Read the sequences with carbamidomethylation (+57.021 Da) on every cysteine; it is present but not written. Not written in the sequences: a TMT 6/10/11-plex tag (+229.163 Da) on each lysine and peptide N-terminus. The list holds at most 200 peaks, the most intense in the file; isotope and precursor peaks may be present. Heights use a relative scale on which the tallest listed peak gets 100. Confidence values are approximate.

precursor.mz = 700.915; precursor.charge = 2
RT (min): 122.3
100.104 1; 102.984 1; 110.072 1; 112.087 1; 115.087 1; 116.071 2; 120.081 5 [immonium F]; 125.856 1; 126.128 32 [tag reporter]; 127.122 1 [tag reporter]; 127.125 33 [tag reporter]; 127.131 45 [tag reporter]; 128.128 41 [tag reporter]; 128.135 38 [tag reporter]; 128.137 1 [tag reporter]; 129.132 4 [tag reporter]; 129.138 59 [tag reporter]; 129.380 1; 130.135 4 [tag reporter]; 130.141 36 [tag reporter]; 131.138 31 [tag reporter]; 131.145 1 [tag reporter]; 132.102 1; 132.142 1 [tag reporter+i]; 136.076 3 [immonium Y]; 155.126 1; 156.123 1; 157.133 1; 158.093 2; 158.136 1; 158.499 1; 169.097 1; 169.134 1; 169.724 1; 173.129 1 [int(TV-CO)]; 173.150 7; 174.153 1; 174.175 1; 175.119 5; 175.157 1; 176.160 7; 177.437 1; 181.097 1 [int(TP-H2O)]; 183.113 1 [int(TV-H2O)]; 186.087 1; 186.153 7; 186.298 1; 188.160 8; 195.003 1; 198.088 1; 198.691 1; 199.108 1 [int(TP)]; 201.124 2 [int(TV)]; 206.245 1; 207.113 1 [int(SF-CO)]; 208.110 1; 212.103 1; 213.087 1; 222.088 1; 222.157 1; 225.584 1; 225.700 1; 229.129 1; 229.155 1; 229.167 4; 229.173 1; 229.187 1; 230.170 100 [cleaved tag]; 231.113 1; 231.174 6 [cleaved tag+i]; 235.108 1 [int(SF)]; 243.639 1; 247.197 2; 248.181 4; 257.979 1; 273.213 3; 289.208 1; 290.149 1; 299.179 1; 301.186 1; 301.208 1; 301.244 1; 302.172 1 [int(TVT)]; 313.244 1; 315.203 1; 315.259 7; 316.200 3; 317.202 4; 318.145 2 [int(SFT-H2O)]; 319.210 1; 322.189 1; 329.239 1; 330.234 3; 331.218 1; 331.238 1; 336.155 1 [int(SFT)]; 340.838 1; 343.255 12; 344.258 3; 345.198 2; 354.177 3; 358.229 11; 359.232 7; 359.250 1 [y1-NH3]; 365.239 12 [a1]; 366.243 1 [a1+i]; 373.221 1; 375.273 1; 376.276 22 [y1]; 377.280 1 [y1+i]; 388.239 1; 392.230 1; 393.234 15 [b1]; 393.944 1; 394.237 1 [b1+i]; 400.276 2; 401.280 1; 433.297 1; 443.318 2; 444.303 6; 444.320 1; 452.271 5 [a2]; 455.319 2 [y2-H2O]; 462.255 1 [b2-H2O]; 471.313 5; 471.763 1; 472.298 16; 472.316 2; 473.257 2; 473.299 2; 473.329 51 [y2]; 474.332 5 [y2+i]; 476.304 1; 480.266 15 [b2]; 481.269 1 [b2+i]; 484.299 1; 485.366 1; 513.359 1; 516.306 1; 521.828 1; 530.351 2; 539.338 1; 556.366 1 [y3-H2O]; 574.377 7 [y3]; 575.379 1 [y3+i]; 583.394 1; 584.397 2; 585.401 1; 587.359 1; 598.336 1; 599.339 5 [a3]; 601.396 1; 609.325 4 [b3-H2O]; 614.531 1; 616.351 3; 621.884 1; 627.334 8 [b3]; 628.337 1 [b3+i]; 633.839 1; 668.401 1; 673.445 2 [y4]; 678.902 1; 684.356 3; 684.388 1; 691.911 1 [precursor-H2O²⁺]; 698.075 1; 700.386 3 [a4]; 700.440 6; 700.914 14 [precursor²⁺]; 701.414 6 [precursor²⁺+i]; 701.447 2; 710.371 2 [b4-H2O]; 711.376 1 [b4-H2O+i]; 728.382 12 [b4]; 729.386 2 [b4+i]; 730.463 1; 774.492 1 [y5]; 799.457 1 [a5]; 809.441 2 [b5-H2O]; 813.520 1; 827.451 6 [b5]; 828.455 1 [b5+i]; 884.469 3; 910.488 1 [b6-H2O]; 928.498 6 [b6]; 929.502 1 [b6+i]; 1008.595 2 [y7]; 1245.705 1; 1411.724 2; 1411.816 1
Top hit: YSFTVTPK - 99%
Theoretical neutral mass: 1399.8117 Da
Share of listed intensity explained: 75%
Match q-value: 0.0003
Residues the ladder does not order: none

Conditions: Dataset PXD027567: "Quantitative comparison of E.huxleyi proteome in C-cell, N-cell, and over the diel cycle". The analysed material came from Emiliania huxleyi. The digesting enzyme was trypsin. MS/MS on Q Exactive HF, fragmentation by HCD.